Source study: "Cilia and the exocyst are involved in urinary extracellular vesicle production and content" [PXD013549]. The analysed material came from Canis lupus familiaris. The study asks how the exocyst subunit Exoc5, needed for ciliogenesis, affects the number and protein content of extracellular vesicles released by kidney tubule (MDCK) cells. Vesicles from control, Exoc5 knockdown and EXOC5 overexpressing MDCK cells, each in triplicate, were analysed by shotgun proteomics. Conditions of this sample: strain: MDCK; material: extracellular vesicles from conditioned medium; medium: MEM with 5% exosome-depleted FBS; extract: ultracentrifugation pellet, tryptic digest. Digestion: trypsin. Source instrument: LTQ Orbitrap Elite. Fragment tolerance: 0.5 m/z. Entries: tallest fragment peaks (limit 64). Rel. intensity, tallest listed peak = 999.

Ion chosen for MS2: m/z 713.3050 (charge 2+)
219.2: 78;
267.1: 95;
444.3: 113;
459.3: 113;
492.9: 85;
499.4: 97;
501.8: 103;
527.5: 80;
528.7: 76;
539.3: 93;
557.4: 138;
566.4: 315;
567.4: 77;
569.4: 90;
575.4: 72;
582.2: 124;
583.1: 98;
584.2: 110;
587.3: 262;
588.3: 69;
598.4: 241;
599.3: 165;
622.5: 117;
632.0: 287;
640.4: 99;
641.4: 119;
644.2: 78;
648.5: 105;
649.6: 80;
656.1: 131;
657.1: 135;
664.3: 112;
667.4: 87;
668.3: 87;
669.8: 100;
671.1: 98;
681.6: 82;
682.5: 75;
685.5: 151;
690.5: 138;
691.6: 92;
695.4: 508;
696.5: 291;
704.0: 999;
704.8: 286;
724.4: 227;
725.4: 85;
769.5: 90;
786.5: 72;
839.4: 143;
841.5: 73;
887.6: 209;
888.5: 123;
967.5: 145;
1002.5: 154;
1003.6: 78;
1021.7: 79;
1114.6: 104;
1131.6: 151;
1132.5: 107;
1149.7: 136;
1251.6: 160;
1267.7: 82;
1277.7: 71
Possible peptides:
1) YMEDYHQFHR - 0.99
Modifications: none; Monoisotopic mass: 1424.5932 Da; Explained intensity: 46%; Backbone bonds with an ion: 8 of 9; Order not fixed by the main ion series: F8-H9
Ion assignments:
267.1 → a2+
444.3 → y6++
459.3 → y3+
501.8 → y7++
539.3 → b4+
566.4 → y8++
569.4 → y4-H2O+
587.3 → y4+
588.3 → y4+ 13C
632.0 → y9++
704.0 → precursor-H2O++
724.4 → y5+
725.4 → y5+ 13C
839.4 → b6+
887.6 → y6+
888.5 → y6+ 13C
967.5 → b7+
1002.5 → y7+
1003.6 → y7+ 13C
1114.6 → b8+ or y8-NH3+
1131.6 → y8+
1132.5 → y8+ 13C
1251.6 → b9+